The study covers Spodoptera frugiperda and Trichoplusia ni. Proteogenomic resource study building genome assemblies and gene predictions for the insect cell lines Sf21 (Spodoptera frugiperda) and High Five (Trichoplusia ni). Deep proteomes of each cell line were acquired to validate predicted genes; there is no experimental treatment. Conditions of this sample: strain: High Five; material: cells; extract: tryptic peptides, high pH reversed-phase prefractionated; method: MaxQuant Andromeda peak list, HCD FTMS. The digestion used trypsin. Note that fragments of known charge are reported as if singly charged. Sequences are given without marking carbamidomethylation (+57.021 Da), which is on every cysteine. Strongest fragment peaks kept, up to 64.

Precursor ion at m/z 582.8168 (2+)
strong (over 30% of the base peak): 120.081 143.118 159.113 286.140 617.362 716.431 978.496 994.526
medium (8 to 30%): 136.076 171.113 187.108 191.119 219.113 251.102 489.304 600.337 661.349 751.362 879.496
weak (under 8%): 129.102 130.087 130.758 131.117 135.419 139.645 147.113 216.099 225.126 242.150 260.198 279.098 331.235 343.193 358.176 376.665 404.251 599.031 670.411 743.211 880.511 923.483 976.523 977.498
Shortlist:
1. GIDYVQSAALK (confidence 0.60)
2. GLDYVQSAALK (confidence 0.40)
Leucine and isoleucine cannot be told apart here.
Fragment matches (best match): 129.102 is y1-H2O, 130.087 is y1-NH3, 136.076 is imm. Y, 143.118 is a2, 147.113 is y1, 171.113 is b2, 216.099 is int QS, 251.102 is int DY-CO, 260.198 is y2, 279.098 is int DY, 286.140 is b3, 331.235 is y3, 489.304 is y5, 600.337 is y6-NH3, 617.362 is y6, 716.431 is y7, 879.496 is y8, 977.498 is y9-NH3, 994.526 is y9